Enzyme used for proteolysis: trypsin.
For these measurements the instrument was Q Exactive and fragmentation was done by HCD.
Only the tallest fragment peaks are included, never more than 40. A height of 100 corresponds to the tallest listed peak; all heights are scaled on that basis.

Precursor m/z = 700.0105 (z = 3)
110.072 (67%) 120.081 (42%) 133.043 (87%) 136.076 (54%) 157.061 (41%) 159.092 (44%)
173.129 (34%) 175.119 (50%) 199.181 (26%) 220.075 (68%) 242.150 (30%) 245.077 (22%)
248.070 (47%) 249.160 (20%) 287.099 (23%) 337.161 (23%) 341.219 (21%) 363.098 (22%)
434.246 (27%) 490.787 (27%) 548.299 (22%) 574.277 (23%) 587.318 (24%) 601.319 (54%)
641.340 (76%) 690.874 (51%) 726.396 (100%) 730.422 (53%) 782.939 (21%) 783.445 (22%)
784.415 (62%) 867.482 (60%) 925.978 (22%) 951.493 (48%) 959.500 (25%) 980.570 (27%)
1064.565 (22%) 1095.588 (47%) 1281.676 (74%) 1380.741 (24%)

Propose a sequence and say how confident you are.
C[Carbamidomethyl]SDGNIAVWDLHNQTLVR
Assignment confidence: almost certain, 99%
Alternative assignments: none close

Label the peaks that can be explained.
110.072 → imm(H)
133.043 → a1
159.092 → imm(W)
175.119 → y1
220.075 → a2
248.070 → b2
287.099 → int(DGN)
363.098 → b3
434.246 → y7^2
490.787 → y8^2
548.299 → y9^2
641.340 → y10^2
690.874 → y11^2
726.396 → y12^2
730.422 → y6
782.939 → y13^2
783.445 → y13^2 iso1
867.482 → y7
925.978 → y16^2
980.570 → y8
1095.588 → y9
1281.676 → y10
1380.741 → y11

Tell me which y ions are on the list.
y1, y6, y7, y8, y9, y10, y11, y12, y13 and y16.

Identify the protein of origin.
Transducin-like enhancer protein 3-A (tle3a, O13166, Danio rerio), residues 584 to 601 (shared; other genes: 32).

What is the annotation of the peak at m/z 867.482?
m/z 867.482 is y7: the last 7 residues (HNQTLVR), charge 1+.